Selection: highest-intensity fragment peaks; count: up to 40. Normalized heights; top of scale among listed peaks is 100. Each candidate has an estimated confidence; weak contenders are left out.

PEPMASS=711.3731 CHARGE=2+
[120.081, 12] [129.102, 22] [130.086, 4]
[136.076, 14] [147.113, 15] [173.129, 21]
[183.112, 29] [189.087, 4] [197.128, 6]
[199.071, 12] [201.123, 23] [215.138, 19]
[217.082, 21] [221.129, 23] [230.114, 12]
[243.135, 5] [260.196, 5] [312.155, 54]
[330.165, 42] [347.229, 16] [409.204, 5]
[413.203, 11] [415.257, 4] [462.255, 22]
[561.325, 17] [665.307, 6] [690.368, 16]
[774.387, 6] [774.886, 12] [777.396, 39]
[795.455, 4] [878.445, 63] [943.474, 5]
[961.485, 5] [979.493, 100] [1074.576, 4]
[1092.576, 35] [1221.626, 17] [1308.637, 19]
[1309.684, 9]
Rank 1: LSELTTSEVDSLK
Estimated confidence: 99%
Modifications: none; Calculated monoisotopic mass: 1420.7297 Da; Matched intensity: 81%; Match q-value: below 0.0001
Matched peaks: y1-H2O = 129.102; y1-NH3 = 130.086; y1 = 147.113; a2 = 173.129; b2-H2O = 183.112; internal TS = 189.087; internal LT-H2O = 197.128; internal SE-H2O = 199.071; b2 = 201.123; internal LT = 215.138; internal SE = 217.082; internal EL = 243.135; y2 = 260.196; b3-H2O = 312.155; b3 = 330.165; y3 = 347.229; y4 = 462.255; y5 = 561.325; y6 = 690.368; y7 = 777.396; y8 = 878.445; y9-H2O = 961.485; y9 = 979.493; y10-H2O = 1074.576; y10 = 1092.576; y11 = 1221.626

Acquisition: Derived from Solanum lycopersicum. Sample details: strain: Micro-Tom; material: stamens from 10 mm floral buds. Digestion: trypsin. Spectra from Q Exactive.